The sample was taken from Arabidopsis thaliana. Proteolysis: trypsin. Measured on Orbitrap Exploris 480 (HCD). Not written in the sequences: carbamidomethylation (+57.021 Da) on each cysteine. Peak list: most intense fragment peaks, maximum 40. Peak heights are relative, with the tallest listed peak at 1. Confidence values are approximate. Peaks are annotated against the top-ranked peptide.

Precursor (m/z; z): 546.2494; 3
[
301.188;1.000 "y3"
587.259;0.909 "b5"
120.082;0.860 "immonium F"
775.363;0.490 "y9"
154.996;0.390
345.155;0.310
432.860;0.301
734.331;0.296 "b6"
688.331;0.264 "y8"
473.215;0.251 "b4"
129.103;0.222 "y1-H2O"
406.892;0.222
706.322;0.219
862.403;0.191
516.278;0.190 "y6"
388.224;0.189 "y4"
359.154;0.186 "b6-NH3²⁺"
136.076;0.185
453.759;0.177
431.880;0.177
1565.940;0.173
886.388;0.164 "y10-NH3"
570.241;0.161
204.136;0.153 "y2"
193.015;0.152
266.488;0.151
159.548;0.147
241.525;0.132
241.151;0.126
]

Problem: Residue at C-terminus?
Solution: That is lysine (K).

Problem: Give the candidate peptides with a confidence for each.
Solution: SRNDNFQSGDGASPGK (confident)

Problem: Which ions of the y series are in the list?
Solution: y2, y3, y4, y6, y8 and y9.

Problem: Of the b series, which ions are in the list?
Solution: b4, b5 and b6.